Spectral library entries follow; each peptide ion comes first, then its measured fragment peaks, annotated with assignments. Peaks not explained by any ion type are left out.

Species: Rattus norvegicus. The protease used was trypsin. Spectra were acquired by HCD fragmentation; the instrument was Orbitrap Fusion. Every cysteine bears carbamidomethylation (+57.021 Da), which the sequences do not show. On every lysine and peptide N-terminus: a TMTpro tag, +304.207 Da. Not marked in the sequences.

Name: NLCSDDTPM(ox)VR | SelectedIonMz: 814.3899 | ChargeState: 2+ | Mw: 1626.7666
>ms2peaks
  158.092, 36 y1-NH3+
  175.119, 273 y1+
  257.161, 68 y2-NH3+
  274.187, 108 y2+
  305.215, 75 intact tag
  391.263, 64 a1+
  419.258, 321 b1+
  454.277, 207 y4-CH4SO+
  501.249, 49 y4-NH3+
  504.347, 69 a2+
  518.276, 46 y4+
  532.342, 131 b2+
  555.325, 1000 y5-CH4SO+
  619.323, 220 y5+
  664.377, 28 a3+
  670.352, 302 y6-CH4SO+
  692.372, 93 b3+
  734.350, 69 y6+
  779.405, 29 b4+
  782.392, 996 p-CH4SO++
  866.436, 87 a5+
  872.411, 44 y8-CH4SO+
  894.431, 163 b5+
  1009.458, 334 b6+
  1032.441, 70 y9-CH4SO+
  1082.510, 35 a7+
  1092.494, 37 b7-H2O+
  1110.506, 128 b7+
  1145.525, 76 y10-CH4SO+
Chance of being right: 0.99

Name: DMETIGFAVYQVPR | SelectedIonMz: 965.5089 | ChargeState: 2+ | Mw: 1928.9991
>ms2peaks
  120.081, 327 immonium F
  136.076, 224 immonium Y
  175.119, 454 y1+
  255.145, 554 y2-NH3+
  272.172, 515 y2+
  276.135, 152 internal GFA
  292.129, 203 internal YQ
  305.214, 682 intact tag
  371.241, 111 y3+
  375.203, 110 internal GFAV
  391.198, 129 internal VYQ
  420.241, 1000 b1+
  499.298, 160 y4+
  551.282, 201 b2+
  652.329, 128 a3+
  662.363, 194 y5+
  680.324, 421 b3+
  763.360, 110 b4-H2O+
  781.372, 364 b4+
  832.469, 123 y7+
  876.446, 141 b5-H2O+
  894.455, 267 b5+
  951.478, 457 b6+
  956.501, 121 p-H2O++
  979.534, 103 y8+
  1036.558, 585 y9+
  1098.542, 144 b7+
  1149.640, 268 y10+
  1169.582, 237 b8+
  1250.688, 447 y11+
  1268.654, 192 b9+
  1379.732, 185 y12+
  1510.772, 681 y13+
Chance of being right: 0.99

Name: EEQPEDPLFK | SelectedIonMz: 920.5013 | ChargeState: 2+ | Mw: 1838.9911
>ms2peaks
  120.081, 33 immonium F
  305.214, 252 intact tag
  342.130, 118 internal PED
  406.262, 69 a1+
  434.257, 392 b1+
  451.320, 703 y1+
  535.305, 106 a2+
  563.299, 405 b2+
  598.388, 359 y2+
  663.364, 153 a3+
  691.358, 587 b3+
  699.334, 48 internal PEDPLF
  711.471, 50 y3+
  808.525, 1000 y4+
  917.454, 106 b5+
  923.551, 82 y5+
  1014.470, 49 b6-H2O+
  1032.480, 639 b6+
  1149.648, 209 y7+
  1242.617, 43 b8+
Chance of being right: 0.99